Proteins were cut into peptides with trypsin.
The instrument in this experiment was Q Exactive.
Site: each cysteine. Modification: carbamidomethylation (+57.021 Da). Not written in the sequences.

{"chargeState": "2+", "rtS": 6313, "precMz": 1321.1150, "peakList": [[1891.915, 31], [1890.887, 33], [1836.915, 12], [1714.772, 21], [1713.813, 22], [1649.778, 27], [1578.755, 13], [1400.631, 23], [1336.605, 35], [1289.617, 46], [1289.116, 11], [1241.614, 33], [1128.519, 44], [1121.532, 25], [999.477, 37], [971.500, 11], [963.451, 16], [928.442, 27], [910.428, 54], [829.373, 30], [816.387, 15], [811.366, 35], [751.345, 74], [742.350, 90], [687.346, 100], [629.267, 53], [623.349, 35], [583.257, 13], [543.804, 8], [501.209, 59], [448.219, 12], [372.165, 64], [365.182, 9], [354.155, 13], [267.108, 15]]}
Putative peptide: AYHEQLSVAEITNSAFEPASMM(+15.99)AK
Est. probability: 50%
Other contenders: AYHEQLSVAEITNASFEPASMM(+15.99)AK - 30%
Another sequence also explains some of the peaks.
Measured neutral mass: 2640.215 Da
Peak annotations for the leading candidate: 687.346 [y7-CH4SO+]; 742.350 [b6+]; 751.345 [y7+]; 372.165 [b3+]; 501.209 [b4+]; 910.428 [b8-H2O+]; 629.267 [b5+]; 1128.519 [b10+]; 999.477 [b9+]; 811.366 [b7-H2O+]; 1890.887 [b17+]; 1241.614 [b11+]; 829.373 [b7+]; 1649.778 [y16-CH4SO+]; 928.442 [b8+]; 1121.532 [y11-CH4SO+]; 1400.631 [y13+]; 816.387 [y8-CH4SO+]; 267.108 [internal-HE]; 354.155 [b3-H2O+]; 583.257 [y5+]; 1289.116 [parent-CH4SO++]; 365.182 [y3+]